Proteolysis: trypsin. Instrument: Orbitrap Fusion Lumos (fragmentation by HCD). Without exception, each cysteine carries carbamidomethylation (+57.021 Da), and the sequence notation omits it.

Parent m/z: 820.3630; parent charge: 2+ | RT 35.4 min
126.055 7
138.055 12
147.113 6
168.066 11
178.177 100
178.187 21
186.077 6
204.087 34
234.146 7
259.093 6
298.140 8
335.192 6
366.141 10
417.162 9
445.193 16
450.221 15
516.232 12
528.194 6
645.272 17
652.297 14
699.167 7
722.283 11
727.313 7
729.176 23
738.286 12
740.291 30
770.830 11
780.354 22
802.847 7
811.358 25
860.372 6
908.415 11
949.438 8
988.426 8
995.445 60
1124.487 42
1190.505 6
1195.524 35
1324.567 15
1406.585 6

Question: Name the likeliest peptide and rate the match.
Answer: VSEEAESQQW[+15.9949]DTSK [90%]

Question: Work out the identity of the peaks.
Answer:
* 995.45 = y(8)
* 1124.49 = y(9)
* 1195.52 = y(10)
* 811.36 = prec-H2O++
* 780.35 = y(6)
* 645.27 = b(6)
* 445.19 = b(4)
* 450.22 = y(4)
* 1324.57 = y(11)
* 652.30 = y(5)
* 516.23 = b(5)
* 770.83 = y(13)++
* 908.42 = y(7)
* 417.16 = int SEEA
* 298.14 = b(3)-H2O
* 988.43 = b(9)
* 727.31 = y(12)++
* 234.15 = y(2)
* 860.37 = b(8)
* 1406.59 = b(12)
* 335.19 = y(3)
* 147.11 = y(1)
* 1190.51 = b(10)
* 259.09 = int EE

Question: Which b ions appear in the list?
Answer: b4, b5, b6, b8, b9, b10 and b12.

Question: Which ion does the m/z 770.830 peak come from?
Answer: The signal at m/z 770.830 corresponds to y(13)++, namely the last 13 residues (SEEAESQQWDTSK), charge 2+.

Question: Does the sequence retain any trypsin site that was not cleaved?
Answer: None.